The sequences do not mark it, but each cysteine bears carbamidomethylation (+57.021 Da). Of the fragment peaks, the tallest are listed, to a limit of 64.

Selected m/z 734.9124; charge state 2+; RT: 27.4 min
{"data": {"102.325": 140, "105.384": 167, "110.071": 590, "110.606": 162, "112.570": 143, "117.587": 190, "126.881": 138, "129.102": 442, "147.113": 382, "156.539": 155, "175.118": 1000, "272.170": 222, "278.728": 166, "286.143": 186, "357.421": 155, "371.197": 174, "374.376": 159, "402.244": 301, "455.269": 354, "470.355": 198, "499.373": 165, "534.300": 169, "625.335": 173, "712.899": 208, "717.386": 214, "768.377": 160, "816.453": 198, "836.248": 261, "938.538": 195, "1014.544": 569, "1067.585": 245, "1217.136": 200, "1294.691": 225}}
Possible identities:
1) LAGGRPTTAIEVQR, 0.90
Modifications: none; Calculated monoisotopic mass: 1467.8158 Da; Mass error: -3.8 ppm; Matched intensity: 39%; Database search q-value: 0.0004; Protein: Pup deamidase/depupylase (dop, A0A0K2GGI6); Position in protein: 304-317; Taxon: Nitrospira moscoviensis; Stretches of unproven order: L1-R5, P6-T7, T8-I10, V12-Q13
Explained peaks: y1 = 175.118; y3 = 402.244; b5 = 455.269; b11 2+ = 534.300; y7 = 816.453; b10 = 938.538; y9 = 1014.544; b11 = 1067.585; b13 = 1294.691

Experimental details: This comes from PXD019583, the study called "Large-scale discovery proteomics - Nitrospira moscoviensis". Taxon: Nitrospira moscoviensis. The sample: run type: fraction series; strain: M-1; genome: NZ_CP011801.1; material: cells; medium: NOB mineral salts medium with nitrite; setting: membrane bioreactor, steady state; extract: soluble protein fraction, high pH reversed-phase fractionated; fraction: high pH fraction 3. The peptides result from digestion with trypsin. Acquisition was done on Q Exactive.